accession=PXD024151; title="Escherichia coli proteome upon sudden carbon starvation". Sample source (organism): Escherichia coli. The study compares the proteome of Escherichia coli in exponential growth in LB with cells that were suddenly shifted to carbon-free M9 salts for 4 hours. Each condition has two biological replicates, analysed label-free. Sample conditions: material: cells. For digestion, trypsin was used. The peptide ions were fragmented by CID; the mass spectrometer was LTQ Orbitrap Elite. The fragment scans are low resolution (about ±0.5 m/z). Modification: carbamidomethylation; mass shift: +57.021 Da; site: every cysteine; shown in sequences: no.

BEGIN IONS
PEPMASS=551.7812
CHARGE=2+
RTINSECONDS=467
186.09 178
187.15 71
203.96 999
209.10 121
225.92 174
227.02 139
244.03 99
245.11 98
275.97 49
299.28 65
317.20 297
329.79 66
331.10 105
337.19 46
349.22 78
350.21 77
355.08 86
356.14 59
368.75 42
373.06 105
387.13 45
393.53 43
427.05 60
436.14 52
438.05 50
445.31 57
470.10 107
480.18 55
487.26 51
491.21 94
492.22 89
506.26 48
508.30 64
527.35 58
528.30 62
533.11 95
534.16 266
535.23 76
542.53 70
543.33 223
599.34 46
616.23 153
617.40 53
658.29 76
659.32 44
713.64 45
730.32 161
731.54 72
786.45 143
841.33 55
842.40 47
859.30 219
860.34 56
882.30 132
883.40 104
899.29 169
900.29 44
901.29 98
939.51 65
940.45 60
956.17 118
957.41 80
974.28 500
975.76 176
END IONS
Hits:
1. KDENGNQIGK (99%)
Modified residues: none
Formula: C44H75N15O18
Calculated mass: 1101.5415 Da
Matched intensity: 51%
Cleavages seen: 7 of 9
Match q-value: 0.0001
Order taken from the database: G5-N6, G9-K10
Peaks accounted for: 203.96 y2, 317.20 y3, 445.31 y4, 616.23 y6, 730.32 y7, 859.30 y8, 974.28 y9, 244.03 b2, 373.06 b3, 487.26 b4, 658.29 b6, 899.29 b8, 186.09 y2-18, 841.33 y8-18, 225.92 b2-18, 355.08 b3-18, 470.10 b4-17, 882.30 b8-17, 617.40 y6 isotope, 860.34 y8 isotope, 900.29 b8 isotope